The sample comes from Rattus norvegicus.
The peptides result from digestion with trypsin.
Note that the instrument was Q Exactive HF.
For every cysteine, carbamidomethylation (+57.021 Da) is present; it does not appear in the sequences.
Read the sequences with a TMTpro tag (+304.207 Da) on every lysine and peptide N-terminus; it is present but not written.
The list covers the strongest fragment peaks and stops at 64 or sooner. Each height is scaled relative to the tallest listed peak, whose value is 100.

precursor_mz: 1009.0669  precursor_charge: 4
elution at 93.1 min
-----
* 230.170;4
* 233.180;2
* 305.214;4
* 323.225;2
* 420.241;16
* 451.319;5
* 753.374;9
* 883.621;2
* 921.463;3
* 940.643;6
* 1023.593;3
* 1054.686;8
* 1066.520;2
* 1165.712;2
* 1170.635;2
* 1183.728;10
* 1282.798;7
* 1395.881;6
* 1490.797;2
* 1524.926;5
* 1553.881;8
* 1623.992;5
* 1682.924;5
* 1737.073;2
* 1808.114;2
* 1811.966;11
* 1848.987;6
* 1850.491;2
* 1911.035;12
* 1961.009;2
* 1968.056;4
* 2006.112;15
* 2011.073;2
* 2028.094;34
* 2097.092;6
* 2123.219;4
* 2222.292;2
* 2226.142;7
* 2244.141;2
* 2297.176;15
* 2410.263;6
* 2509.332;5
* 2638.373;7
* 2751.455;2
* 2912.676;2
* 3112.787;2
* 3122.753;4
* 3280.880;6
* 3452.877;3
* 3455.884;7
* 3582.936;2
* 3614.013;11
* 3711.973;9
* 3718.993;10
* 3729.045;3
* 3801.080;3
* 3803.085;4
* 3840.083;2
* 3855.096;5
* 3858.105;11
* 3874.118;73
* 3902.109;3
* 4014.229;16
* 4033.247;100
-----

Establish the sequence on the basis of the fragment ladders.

Precursor at m/z 1009.0669 and 4+, hence neutral mass 4032.238 Da.

From the C-terminus, the y series, with water plus one proton (19.018) as its origin:
y1 451.319: +432.301 = K(+304.21)
y2 883.621: +432.302 = K(+304.21)
y3 940.643: +57.022 = G
y4 1054.686: +114.043 = N
y5 1183.728: +129.042 = E
y6 1282.798: +99.070 = V
y7 1395.881: +113.083 = L/I
y8 1524.926: +129.045 = E
y9 1623.992: +99.066 = V
y10 1737.073: +113.081 = L/I
y11 1808.114: +71.041 = A
y? 2123.219: +315.105 = possibly E + W
y? 2222.292: +99.073 = V
y? 2912.676: +690.384 = an unassigned stretch
y? 3112.787: +200.111 = possibly L/I + S, or T + V
y? 3280.880: +168.093 = possibly A + P
y? 3614.013: +333.133 = possibly F + W, or M(+15.99) + W
From the final y ion to the full peptide (MH+): 419.23 = tentatively D, after taking off the terminal +304.21

b-ion series, N-terminus onward, starting at 1.007 (a proton):
b1 420.241: +419.234 = tentatively D, after taking off the terminal +304.21
b? 753.374: +333.133 = possibly F + W, or M(+15.99) + W
b? 921.463: +168.089 = possibly A + P
b? 1553.881: +632.418 = an unassigned stretch
b? 1682.924: +129.043 = E
b? 1811.966: +129.042 = E
b? 1911.035: +99.069 = V
b? 1968.056: +57.021 = G
b? 2097.092: +129.036 = E
b? 2226.142: +129.050 = E
b? 2297.176: +71.034 = A
b? 2410.263: +113.087 = L/I
b? 2509.332: +99.069 = V
b? 2638.373: +129.041 = E
b? 2751.455: +113.082 = L/I
b? 3582.936: +831.481 = an unassigned stretch
Spacing between the final b ion and MH+ minus water: 432.30 = K(+304.21)

Joining the ladders at b 1553.881 and y 2912.676: 432.30 = K(+304.21)

Together the steps give [419.234][333.133][168.089][200.111]KEEVGEEALVELVENGKK, with each open stretch written as its mass. L stands for leucine or isoleucine, which have the same mass.

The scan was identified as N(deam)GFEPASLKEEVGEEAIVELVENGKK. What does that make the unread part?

419.234 = (tmtpro)-N(deam) (calculated 419.234)
333.133 = GFE (calculated 333.132)
168.089 = PA (calculated 168.090)
200.111 = SL (calculated 200.116)
Calculated mass 4032.241 Da; observed 4032.238 Da.

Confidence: 99%
Fragment assignments: {"intact tag": 305.214, "b1+": 420.241, "y1+": 451.319, "b4+": 753.374, "y2+": 883.621, "b6+": 921.463, "y3+": 940.643, "y4+": 1054.686, "y5-H2O+": 1165.712, "y5+": 1183.728, "y6+": 1282.798, "y7+": 1395.881, "y8+": 1524.926, "b9+": 1553.881, "y9+": 1623.992, "b10+": 1682.924, "y10+": 1737.073, "y11+": 1808.114, "b11+": 1811.966, "b12+": 1911.035, "b13+": 1968.056, "b14+": 2097.092, "y14+": 2123.219, "y15+": 2222.292, "b15+": 2226.142, "b16+": 2297.176, "b17+": 2410.263, "b18+": 2509.332, "b19+": 2638.373, "b20+": 2751.455, "y18+": 2912.676, "y20+": 3112.787, "y22+": 3280.880, "b25+": 3582.936, "y25+": 3614.013, "precursor+": 4033.247}